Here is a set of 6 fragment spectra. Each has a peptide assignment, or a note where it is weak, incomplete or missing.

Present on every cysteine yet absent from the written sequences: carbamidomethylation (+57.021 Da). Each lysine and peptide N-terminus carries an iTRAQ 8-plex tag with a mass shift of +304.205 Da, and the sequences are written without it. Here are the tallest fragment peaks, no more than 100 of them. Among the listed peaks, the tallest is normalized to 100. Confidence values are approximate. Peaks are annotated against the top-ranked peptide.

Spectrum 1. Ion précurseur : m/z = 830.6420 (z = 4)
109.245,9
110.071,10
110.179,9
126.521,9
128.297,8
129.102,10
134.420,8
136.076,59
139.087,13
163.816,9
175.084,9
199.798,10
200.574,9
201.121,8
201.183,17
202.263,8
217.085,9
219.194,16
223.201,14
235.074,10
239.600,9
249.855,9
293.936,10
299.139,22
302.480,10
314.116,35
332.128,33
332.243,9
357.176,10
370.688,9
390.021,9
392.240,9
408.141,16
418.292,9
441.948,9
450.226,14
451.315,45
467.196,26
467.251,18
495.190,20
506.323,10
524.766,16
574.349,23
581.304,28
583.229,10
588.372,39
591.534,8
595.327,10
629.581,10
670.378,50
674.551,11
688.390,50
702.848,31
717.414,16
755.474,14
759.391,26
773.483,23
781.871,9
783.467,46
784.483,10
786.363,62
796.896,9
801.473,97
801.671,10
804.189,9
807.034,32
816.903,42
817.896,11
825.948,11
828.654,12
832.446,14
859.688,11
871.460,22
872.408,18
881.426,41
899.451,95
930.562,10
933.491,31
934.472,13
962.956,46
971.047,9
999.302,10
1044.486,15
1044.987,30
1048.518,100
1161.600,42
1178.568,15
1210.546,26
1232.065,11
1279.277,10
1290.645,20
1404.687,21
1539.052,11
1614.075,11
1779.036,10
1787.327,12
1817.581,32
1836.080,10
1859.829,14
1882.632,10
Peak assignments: y(1) +K = 451.32, y(2) +H = 588.37, y(3) +E = 717.41, y(4) +D = 832.45, y(5) +T = 933.49, y(5)²⁺ = 467.25, y(6) +D = 1048.52, y(6)²⁺ = 524.77, y(7) +I = 1161.60, y(7)²⁺ = 581.30, b(1) +S = 392.24, b(4) +S[Phospho]LN = 786.36, b(5) +L = 899.45, b(3)-H3PO4 = 574.35, b(4)-H3PO4 = 688.39, b(5)-H3PO4 = 801.47, b(5)-H2O = 881.43, a(5) = 871.46, int(YED) = 408.14, Imm-H = 110.07, Imm-Y = 136.08
Sequences that fit:
#1 SS[Phospho]LNLP[Oxidation]SM[Oxidation]YYEDLNDIDTDEHK, 0.85

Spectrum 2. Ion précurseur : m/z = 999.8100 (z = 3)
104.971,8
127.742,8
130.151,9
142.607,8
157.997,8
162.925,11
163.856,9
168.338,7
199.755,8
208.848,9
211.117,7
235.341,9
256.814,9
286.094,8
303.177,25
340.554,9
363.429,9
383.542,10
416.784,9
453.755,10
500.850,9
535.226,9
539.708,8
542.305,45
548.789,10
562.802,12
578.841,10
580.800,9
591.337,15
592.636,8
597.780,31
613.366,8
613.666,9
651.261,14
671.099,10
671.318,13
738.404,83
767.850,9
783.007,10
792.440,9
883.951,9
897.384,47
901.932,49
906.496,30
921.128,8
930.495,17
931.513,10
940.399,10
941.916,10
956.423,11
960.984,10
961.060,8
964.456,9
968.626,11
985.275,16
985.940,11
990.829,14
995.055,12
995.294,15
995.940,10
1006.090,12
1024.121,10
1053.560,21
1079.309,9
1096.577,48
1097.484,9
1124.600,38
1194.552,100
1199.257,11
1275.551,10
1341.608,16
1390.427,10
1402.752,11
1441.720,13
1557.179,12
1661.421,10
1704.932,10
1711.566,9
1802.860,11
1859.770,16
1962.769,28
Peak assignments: none made
Sequences that fit: not identified

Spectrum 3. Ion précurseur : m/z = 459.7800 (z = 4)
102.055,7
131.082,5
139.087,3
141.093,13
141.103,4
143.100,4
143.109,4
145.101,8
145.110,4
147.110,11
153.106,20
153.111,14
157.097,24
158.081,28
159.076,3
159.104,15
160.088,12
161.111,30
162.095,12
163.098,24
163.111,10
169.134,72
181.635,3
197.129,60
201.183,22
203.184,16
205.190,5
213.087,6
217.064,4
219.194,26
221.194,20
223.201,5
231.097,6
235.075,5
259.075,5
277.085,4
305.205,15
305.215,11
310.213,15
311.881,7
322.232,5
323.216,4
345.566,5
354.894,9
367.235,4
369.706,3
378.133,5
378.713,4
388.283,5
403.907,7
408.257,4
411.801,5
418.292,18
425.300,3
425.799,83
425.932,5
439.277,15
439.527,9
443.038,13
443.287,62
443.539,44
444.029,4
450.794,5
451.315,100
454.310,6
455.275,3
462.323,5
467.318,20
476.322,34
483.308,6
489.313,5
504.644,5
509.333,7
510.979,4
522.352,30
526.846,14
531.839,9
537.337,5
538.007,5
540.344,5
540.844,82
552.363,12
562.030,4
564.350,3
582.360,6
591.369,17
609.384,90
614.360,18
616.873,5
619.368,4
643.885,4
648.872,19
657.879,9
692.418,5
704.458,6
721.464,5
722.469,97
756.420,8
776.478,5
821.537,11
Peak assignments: y(1) +K = 451.32, y(2) +A = 522.35, y(3) +S = 609.38, y(4) +M[Oxidation] = 756.42, y(4)²⁺ = 378.71, b(1) +L = 418.29, b(2)²⁺ +K = 425.80, b(3)²⁺ +T = 476.32, b(4)²⁺ +E = 540.84, b(5)²⁺ +M[Oxidation] = 614.36, b(6)²⁺ +S = 657.88, y(3)-H2O = 591.37, y(4)-CH4SO = 692.42, y(4)-H2O²⁺ = 369.71, b(3)-H2O²⁺ = 467.32, b(4)-H2O²⁺ = 531.84, b(6)-H2O²⁺ = 648.87, parent-H2O⁴⁺ = 455.28, int(TEM[Oxidation]) = 378.13, Imm-E = 102.06, tag ion = 305.22
Sequences that fit:
#1 LKTEM[Oxidation]SAK, 0.99

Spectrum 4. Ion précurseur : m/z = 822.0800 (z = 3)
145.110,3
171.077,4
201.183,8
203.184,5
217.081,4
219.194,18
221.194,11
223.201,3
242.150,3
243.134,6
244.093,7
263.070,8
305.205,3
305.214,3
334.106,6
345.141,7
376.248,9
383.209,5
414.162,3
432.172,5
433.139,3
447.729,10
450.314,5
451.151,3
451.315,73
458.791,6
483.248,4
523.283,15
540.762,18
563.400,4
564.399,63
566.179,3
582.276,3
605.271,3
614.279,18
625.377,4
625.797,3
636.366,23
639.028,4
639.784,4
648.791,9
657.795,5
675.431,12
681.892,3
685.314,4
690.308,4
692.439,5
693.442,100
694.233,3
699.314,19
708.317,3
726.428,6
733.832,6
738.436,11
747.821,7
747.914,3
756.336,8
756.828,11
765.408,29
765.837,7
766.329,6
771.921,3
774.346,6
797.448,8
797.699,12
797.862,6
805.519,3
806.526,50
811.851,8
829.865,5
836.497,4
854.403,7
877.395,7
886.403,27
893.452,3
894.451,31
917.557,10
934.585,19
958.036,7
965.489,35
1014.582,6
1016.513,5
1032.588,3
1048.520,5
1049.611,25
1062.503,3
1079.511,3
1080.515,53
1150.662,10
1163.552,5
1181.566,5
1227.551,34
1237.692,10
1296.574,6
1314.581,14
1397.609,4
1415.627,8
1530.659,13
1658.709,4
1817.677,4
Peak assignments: y(1) +K = 451.32, y(2) +I = 564.40, y(3) +E = 693.44, y(4) +L = 806.53, y(5) +Q = 934.59, y(6) +D = 1049.61, y(7) +T = 1150.66, y(8) +S = 1237.69, b(1) +A = 376.25, b(2) +M[Oxidation] = 523.28, b(3) +I = 636.37, b(4) +E = 765.41, b(5) +E = 894.45, b(6) +A = 965.49, b(7) +D = 1080.52, b(8) +M[Oxidation] = 1227.55, b(9) +S = 1314.58, b(10) +T = 1415.63, b(11) +D = 1530.66, b(12) +Q = 1658.71, y(3)-H2O = 675.43, y(5)-NH3 = 917.56, y(5)-H2O²⁺ = 458.79, y(6)-NH3 = 1032.59, b(7)-CH4SO = 1016.51, b(7)-H2O = 1062.50, b(8)-CH4SO = 1163.55, b(9)-H2O = 1296.57, b(10)-H2O = 1397.61, int(TD) = 217.08, int(QL) = 242.15, int(IE) = 243.13, int(DQ) = 244.09, int(DM[Oxidation]) = 263.07, int(ADM[Oxidation]) = 334.11, int(TDQ) = 345.14, int(STDQ) = 432.17, int(DM[Oxidation]ST) = 451.15, tag ion = 305.21
Sequences that fit:
#1 AM[Oxidation]IEEADM[Oxidation]STDQLEIK, 0.99

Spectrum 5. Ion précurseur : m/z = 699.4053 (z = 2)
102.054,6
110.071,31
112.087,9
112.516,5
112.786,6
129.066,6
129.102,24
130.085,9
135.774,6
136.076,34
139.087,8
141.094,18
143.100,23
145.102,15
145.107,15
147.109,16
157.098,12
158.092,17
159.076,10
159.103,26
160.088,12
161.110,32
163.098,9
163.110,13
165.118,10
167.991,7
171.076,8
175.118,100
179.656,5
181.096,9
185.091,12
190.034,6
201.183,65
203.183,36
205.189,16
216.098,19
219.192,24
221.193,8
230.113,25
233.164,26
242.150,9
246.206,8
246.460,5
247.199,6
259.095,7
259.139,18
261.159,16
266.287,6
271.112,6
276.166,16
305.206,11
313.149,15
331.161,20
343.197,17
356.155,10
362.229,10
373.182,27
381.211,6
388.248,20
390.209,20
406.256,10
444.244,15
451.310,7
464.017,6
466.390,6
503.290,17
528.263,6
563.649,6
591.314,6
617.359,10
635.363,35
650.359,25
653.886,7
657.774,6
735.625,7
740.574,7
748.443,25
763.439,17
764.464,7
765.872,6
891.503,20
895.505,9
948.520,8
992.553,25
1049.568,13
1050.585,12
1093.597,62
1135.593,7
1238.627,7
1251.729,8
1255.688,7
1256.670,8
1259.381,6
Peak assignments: y(1) +R = 175.12, y(2) +T = 276.17, y(3) +N = 390.21, y(4) +I = 503.29, y(5) +F = 650.36, y(6) +I = 763.44, y(7) +Q = 891.50, y(8) +T = 992.55, b(1) +T = 406.26, b(3) +TQ = 635.36, b(4) +I = 748.44, b(5) +F = 895.51, y(1)-NH3 = 158.09, y(2)-NH3 = 259.14, y(3)-NH3 = 373.18, b(3)-H2O = 617.36, int(TQI) = 343.20, Imm-R-NH3 = 112.09, tag ion = 305.21
Sequences that fit:
#1 TTQIFINTR, 0.99

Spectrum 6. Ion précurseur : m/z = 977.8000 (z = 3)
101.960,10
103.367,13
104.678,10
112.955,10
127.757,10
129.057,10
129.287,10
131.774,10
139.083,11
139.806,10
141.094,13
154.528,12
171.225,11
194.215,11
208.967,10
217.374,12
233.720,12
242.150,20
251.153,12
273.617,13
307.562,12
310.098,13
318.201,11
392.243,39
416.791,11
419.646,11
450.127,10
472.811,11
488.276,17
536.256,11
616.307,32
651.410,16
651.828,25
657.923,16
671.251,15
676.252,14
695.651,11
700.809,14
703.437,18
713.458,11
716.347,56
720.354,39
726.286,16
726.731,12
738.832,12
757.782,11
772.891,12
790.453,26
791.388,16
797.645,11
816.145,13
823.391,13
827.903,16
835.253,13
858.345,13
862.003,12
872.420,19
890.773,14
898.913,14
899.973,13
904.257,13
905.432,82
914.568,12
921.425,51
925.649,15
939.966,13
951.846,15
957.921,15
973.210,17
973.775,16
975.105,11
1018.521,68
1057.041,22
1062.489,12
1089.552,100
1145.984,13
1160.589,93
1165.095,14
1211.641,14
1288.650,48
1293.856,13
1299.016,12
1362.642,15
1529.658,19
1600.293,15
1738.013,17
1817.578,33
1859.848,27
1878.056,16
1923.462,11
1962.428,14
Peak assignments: none made
Sequences that fit: unknown

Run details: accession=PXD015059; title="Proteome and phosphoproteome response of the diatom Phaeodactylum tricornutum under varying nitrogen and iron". The sample under study is from Phaeodactylum tricornutum. Trypsin digestion, iTRAQ 8-plex labelling, fractionation, IMAC phosphopeptide enrichment for phospho runs, LC-MS/MS on LTQ Orbitrap Velos or Velos Pro. Data acquired on LTQ Orbitrap Velos.